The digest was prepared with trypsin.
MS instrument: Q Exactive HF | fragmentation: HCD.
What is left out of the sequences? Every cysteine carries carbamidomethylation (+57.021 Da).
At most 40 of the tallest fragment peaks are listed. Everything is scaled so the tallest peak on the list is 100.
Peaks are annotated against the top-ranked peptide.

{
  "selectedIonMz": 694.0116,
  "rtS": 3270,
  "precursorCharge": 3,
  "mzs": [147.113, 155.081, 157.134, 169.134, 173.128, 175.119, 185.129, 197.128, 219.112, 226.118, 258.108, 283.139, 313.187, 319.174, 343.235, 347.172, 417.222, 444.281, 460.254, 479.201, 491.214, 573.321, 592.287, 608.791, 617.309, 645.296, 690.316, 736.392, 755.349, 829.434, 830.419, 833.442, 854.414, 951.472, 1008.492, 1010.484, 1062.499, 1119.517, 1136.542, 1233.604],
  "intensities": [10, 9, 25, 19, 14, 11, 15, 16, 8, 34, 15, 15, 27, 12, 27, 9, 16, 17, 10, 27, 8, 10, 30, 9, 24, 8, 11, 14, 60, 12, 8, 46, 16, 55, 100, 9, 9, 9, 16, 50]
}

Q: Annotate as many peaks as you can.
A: 175.119 (y1), 319.174 (y3), 479.201 (y4), 592.287 (y5), 755.349 (y6), 854.414 (y7), 951.472 (y8), 1008.492 (y9), 1136.542 (y10), 1233.604 (y11), 617.309 (y11(2+)), 185.129 (b2), 313.187 (b3), 460.254 (b4), 1119.517 (y10-NH3), 608.791 (y11-NH3(2+)), 157.134 (a2), 155.081 (internal-GP), 169.134 (internal-PV-CO), 197.128 (internal-PV), 219.112 (internal-FA), 226.118 (internal-QP), 283.139 (internal-PQG), 347.172 (internal-QFA)

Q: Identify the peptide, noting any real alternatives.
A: ALQFATSQPQGPVYLCGSR
P(correct): 0.99
Further peaks fit a co-eluting peptide: AGEIENFTGVNDPYETPVK [z=3] - 147.113 (y1), 258.108 (b3), 343.235 (y3), 444.281 (y4), 573.321 (y5), 736.392 (y6), 833.442 (y7)